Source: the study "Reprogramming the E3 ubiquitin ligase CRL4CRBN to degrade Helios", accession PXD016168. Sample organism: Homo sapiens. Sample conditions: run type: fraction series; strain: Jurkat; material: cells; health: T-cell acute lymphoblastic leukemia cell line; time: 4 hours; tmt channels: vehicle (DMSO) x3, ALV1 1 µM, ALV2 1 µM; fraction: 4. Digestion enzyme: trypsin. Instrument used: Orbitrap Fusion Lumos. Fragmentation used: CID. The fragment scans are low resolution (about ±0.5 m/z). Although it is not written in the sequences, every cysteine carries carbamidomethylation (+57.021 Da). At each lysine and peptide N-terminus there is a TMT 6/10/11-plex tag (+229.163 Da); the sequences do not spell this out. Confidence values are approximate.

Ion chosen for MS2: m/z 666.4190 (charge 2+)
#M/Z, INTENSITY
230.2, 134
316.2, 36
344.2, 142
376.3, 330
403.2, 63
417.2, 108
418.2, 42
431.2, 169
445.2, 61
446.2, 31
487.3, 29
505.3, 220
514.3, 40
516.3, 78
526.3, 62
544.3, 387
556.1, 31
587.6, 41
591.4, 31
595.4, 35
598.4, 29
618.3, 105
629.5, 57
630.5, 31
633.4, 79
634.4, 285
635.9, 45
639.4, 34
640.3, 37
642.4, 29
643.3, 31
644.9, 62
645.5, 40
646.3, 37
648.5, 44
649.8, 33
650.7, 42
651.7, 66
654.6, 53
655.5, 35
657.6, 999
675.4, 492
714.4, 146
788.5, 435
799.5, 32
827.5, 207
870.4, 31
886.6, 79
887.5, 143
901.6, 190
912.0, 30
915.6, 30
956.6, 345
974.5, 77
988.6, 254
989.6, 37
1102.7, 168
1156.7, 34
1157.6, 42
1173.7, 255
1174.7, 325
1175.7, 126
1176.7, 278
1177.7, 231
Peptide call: NSLLGLEK (99%)
PTMs: only the fixed ones; Formula: C54[13C]8H108N12[15N]2O17; Monoisotopic mass: 1330.8226 Da; Explained intensity: 58%; Bond coverage: 7 of 7; Residues whose order the peaks leave open: none
Marked peaks: [(657.6, "p-H2O(2+)"), (675.4, "y4"), (788.5, "y5"), (544.3, "b3"), (956.6, "b7"), (376.3, "y1"), (988.6, "y7"), (505.3, "y2"), (827.5, "b6"), (901.6, "y6"), (431.2, "b2"), (714.4, "b5"), (344.2, "b1"), (618.3, "y3"), (516.3, "a3"), (403.2, "a2"), (526.3, "b3-H2O"), (989.6, "y7 13C"), (316.2, "a1"), (639.4, "b4-H2O"), (799.5, "a6"), (487.3, "y2-H2O")]